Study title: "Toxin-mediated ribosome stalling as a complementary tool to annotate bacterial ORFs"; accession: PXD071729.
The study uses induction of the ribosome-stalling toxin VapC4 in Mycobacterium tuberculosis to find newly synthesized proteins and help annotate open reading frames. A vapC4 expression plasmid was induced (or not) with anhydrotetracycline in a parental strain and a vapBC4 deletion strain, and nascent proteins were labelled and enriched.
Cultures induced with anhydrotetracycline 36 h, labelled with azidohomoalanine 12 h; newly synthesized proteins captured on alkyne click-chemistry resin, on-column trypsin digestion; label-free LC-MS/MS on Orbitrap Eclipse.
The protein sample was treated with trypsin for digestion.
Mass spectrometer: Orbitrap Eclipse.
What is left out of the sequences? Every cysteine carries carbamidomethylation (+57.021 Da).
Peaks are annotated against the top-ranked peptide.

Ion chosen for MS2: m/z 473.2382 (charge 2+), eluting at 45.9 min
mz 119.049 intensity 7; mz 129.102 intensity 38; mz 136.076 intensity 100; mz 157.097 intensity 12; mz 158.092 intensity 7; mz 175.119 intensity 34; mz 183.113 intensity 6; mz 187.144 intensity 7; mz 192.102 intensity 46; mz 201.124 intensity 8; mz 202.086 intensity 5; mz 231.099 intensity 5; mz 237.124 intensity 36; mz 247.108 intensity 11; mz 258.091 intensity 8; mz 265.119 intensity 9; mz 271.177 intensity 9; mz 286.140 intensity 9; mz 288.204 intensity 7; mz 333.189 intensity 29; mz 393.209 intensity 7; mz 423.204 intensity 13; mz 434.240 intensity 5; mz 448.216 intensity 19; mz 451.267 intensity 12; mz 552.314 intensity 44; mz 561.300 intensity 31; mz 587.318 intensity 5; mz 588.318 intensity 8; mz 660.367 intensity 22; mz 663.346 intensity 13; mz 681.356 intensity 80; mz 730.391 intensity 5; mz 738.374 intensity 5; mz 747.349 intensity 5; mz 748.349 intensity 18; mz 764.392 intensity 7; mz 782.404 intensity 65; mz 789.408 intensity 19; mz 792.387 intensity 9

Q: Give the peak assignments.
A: 175.12 = y1+ +R; 288.20 = y2+ +L; 451.27 = y3+ +Y; 552.31 = y4+ +T; 681.36 = y5+ +E; 782.40 = y6+ +T; 265.12 = b2+ +YT; 158.09 = y1-NH3+; 271.18 = y2-NH3+; 434.24 = y3-NH3+; 663.35 = y5-H2O+; 764.39 = y6-H2O+; 247.11 = b2-H2O+; 237.12 = a2+; 231.10 = internal TE; 136.08 = immonium Y

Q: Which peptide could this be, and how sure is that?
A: {"YTETYLR": "near certain"}
Apparently also in the isolation window: GVEVIDTGR, 2+, precursor 473.25. Ions: 157.10 = b2+; 286.14 = b3+; 333.19 = y3+; 448.22 = y4+; 561.30 = y5+; 660.37 = y6+; 789.41 = y7+